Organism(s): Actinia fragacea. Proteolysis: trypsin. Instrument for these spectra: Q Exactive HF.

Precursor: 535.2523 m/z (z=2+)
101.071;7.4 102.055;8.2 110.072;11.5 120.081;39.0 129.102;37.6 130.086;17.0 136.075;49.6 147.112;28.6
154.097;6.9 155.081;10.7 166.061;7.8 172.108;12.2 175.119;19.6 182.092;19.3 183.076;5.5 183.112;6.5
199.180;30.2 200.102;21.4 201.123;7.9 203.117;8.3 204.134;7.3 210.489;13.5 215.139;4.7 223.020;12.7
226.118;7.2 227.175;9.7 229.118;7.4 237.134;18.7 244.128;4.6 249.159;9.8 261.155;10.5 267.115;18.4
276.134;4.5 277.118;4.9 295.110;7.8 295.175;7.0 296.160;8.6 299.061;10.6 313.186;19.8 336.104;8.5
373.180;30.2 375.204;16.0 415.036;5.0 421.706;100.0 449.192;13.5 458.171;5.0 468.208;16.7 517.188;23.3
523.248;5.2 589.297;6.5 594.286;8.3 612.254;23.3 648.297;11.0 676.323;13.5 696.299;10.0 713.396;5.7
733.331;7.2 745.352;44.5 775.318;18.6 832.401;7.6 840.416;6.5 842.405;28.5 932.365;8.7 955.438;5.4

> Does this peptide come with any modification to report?
No, none.

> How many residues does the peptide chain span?
It contains 9 residues.

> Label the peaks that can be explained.
147.11 = y1+, 261.16 = y2+, 523.25 = y4+, 594.29 = y5+, 200.10 = b2+, 129.10 = y1-H2O+, 130.09 = y1-NH3+, 244.13 = y2-NH3+, 182.09 = b2-H2O+, 183.08 = b2-NH3+, 101.07 = a1+, 172.11 = a2+, 102.06 = E immonium, 120.08 = F immonium

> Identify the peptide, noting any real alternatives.
QAFEAFDNK - 0.98

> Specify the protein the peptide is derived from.
Uncharacterized protein LOC116296948 (LOC116296948, A0A6P8HX09, Actinia tenebrosa), residues 526 to 534.

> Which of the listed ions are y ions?
y1, y2, y4 and y5.